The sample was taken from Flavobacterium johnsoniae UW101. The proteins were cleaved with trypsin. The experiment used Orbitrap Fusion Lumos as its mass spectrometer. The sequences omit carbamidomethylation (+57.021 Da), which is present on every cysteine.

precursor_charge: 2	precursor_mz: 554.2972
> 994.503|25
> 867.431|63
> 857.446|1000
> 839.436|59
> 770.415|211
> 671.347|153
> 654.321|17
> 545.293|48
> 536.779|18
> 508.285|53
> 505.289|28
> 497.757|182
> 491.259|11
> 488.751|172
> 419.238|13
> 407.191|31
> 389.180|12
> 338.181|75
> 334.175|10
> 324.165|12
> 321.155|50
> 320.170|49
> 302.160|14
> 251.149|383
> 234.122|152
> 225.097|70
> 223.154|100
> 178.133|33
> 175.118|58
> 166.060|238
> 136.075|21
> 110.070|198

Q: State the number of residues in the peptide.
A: Peptide length = 9 residues.

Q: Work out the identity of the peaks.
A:
y1+	175.118
y4+	508.285
y5+	671.347
y7+	857.446
y8+	994.503
y8++	497.757
b2+	251.149
b3+	338.181
b7+	770.415
y2-NH3+	321.155
y4-NH3+	491.259
y5-NH3+	654.321
y7-H2O+	839.436
y8-H2O++	488.751
b3-H2O+	320.170
b4-H2O+	419.238
a2+	223.154
prec-H2O++	545.293
internal HS	225.097
internal HSV	324.165
internal YGI	334.175
internal SVYG	407.191
Imm-H	110.070
Imm-Y	136.075

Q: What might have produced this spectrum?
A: IHSVYGIYR
Assignment confidence: near certain

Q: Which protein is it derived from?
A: Peptidyl-dipeptidase Dcp (Fjoh_1608, A5FJI3), residues 77 to 85.

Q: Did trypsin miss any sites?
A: Missed sites: 0.

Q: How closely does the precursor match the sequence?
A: Error in ppm: -6.7 (calculated m/z 554.3009).

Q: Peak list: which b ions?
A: b2, b3 and b7.